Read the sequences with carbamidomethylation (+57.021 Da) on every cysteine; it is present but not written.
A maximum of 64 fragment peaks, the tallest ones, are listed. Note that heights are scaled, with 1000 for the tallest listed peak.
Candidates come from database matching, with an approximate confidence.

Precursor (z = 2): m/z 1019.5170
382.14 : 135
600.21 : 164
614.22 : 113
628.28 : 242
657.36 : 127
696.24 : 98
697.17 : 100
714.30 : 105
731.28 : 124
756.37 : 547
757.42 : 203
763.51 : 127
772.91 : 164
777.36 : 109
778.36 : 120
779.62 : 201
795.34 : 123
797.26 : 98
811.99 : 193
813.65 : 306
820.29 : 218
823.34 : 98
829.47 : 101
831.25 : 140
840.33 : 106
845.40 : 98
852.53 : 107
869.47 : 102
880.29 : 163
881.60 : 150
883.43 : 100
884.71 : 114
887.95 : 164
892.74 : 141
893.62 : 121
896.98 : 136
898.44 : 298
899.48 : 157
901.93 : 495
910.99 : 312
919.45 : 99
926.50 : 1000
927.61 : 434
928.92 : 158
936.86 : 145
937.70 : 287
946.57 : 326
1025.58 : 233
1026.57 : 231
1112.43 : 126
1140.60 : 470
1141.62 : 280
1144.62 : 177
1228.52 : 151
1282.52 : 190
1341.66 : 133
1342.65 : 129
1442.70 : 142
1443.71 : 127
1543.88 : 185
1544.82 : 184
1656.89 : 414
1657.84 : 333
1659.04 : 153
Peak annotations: [(382.14, "y3 +YAE"), (898.44, "y8"), (1112.43, "y10 +VD"), (1282.52, "y12 +GL"), (628.28, "b5"), (756.37, "b6 +Q"), (926.50, "b8 +GL"), (1025.58, "b9 +V"), (1140.60, "b10 +D"), (1341.66, "b12 +SN"), (1442.70, "b13 +T"), (1543.88, "b14 +T"), (1656.89, "b15 +L"), (795.34, "b7-H2O"), (757.42, "b6 isotope"), (899.48, "y8 isotope"), (927.61, "b8 isotope"), (1141.62, "b10 isotope"), (1342.65, "b12 isotope"), (1443.71, "b13 isotope"), (1544.82, "b14 isotope"), (1657.84, "b15 isotope")]
Hits: {"VMRQIQGLVDSNTTLYAE": "confident"}
PTMs: none | Chemical formula: C87H144N24O30S | Precursor error: -0.3 ppm | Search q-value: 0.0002 | Residues the ladder does not order: V1-I5, G7-L8, S11-N12, Y16-E18

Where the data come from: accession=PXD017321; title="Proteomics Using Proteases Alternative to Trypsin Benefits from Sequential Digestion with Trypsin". The analysed material came from Schizosaccharomyces pombe OY26. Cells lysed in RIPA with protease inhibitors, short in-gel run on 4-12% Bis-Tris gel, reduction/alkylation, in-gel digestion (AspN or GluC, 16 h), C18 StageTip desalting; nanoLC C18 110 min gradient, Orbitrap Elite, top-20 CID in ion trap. The protein sample was treated with Glu-C for digestion. The peptide ions were fragmented by CID; the mass spectrometer was LTQ Orbitrap Elite. Fragments were measured at unit resolution, so match them within 0.5 m/z.